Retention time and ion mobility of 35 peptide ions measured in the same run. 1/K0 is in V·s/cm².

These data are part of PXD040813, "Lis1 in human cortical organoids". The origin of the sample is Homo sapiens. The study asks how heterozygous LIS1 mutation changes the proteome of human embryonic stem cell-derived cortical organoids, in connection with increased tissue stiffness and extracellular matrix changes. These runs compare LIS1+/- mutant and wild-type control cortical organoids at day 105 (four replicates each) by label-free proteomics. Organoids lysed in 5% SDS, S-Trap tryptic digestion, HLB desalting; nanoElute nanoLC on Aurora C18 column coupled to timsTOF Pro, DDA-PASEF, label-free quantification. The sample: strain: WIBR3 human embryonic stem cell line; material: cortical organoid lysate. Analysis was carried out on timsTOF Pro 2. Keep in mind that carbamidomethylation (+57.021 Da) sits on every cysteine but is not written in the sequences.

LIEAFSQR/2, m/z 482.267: 30.5 min, 1/K0 0.801
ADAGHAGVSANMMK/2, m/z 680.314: 15.7 min, 1/K0 0.914
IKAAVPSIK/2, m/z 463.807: 21.4 min, 1/K0 0.801
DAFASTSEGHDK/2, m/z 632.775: 7.7 min, 1/K0 0.907
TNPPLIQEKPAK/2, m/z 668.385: 16.9 min, 1/K0 0.913
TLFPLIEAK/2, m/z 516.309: 60.3 min, 1/K0 0.841
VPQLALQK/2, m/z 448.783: 28.9 min, 1/K0 0.775
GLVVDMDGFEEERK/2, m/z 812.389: 48.5 min, 1/K0 1.037
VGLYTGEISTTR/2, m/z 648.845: 38.2 min, 1/K0 0.938
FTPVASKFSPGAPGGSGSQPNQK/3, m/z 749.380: 32.1 min, 1/K0 0.863
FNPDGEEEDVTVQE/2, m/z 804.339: 43.5 min, 1/K0 0.972
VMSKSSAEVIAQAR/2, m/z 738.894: 20.0 min, 1/K0 0.966
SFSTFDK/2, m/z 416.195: 18.4 min, 1/K0 0.745
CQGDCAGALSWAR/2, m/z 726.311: 43.9 min, 1/K0 0.934
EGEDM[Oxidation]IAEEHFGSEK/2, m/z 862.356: 26.2 min, 1/K0 1.013
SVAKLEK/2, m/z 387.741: 2.7 min, 1/K0 0.743
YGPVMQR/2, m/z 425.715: 14.5 min, 1/K0 0.743
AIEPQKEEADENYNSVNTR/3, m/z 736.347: 22.6 min, 1/K0 0.858
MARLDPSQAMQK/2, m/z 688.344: 75.0 min, 1/K0 0.905
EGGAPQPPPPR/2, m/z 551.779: 11.5 min, 1/K0 0.821
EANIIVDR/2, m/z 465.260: 21.9 min, 1/K0 0.777
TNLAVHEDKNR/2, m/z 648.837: 4.0 min, 1/K0 0.929
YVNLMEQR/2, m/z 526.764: 29.2 min, 1/K0 0.825
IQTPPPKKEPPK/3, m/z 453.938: 9.3 min, 1/K0 0.844
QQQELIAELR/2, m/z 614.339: 41.2 min, 1/K0 0.896
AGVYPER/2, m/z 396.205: 9.1 min, 1/K0 0.717
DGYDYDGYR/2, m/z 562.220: 26.5 min, 1/K0 0.849
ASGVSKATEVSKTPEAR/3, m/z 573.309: 9.5 min, 1/K0 0.827
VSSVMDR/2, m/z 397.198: 8.3 min, 1/K0 0.714
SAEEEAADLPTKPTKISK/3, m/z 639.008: 24.4 min, 1/K0 0.833
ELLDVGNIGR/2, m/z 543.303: 49.6 min, 1/K0 0.828
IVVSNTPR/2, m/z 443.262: 12.5 min, 1/K0 0.753
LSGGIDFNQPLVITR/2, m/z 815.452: 62.9 min, 1/K0 1.017
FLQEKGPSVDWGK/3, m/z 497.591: 38.7 min, 1/K0 0.718
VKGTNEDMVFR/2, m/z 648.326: 21.1 min, 1/K0 0.909